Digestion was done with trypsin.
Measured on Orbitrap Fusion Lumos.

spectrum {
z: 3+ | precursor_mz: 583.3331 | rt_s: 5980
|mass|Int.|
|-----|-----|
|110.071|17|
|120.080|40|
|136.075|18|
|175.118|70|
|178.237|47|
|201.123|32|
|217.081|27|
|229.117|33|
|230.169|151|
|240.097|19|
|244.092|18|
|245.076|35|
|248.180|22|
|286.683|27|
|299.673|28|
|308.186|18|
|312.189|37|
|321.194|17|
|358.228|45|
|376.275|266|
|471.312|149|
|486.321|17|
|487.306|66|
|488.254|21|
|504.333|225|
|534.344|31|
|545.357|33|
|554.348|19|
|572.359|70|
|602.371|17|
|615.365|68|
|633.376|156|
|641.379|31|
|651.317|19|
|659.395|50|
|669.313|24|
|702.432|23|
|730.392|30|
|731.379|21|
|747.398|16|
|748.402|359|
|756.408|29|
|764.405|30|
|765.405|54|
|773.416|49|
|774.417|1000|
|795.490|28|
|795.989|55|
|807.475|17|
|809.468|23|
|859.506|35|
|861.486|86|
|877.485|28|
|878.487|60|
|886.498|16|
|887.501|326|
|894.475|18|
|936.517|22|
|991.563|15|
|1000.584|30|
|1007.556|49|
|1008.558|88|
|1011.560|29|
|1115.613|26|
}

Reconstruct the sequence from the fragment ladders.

Precursor at m/z 583.3331 and 3+, hence neutral mass 1746.977 Da.

Start at 19.018 (water plus a proton) and follow the y series from the C-terminus:
y1 376.275: +357.257 = K(+229.16)
y2 504.333: +128.058 = Q
y3 633.376: +129.043 = E
y4 748.402: +115.026 = D
y5 861.486: +113.084 = L/I
From the final y ion to the whole peptide (MH+): 886.50 = a stretch that the mass alone does not identify

b ions in order from the N-terminus, measured from a proton (1.007):
b? 358.228: +357.221 = possibly Q, or A + G, after taking off the terminal +229.16
b? 471.312: +113.084 = L/I
b? 572.359: +101.047 = T
b? 659.395: +87.036 = S
b? 774.417: +115.022 = D
b? 887.501: +113.084 = L/I
b? 1000.584: +113.083 = L/I
b? 1115.613: +115.029 = D
The last b ion falls 614.36 short of MH+ minus water, which corresponds to a stretch that the mass alone does not identify

Combined: [357.221]LTSDLLDEQK(tmt). These steps give only the mass of each gap. Mass does not tell L from I, so L stands for either.

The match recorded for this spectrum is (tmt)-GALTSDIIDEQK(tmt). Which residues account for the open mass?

The gap of 357.221 is (tmt)-GA, calculated 357.222.
The peptide's calculated mass is 1746.977 Da.

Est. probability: 0.99
Ion assignments:
mz,ion
376.28,y_1+
504.33,y_2+
633.38,y_3+
748.40,y_4+
861.49,y_5+
358.23,b_2+
471.31,b_3+
572.36,b_4+
659.40,b_5+
774.42,b_6+
887.50,b_7+
1000.58,b_8+
1115.61,b_9+
486.32,y_2-H2O+
487.31,y_2-NH3+
615.37,y_3-H2O+
308.19,y_3-H2O++
730.39,y_4-H2O+
731.38,y_4-NH3+
554.35,b_4-H2O+
641.38,b_5-H2O+
756.41,b_6-H2O+
859.51,a_7+
201.12,int(DI-CO)
217.08,int(DE-CO)
229.12,int(DI)
245.08,int(DE)
230.17,intact tag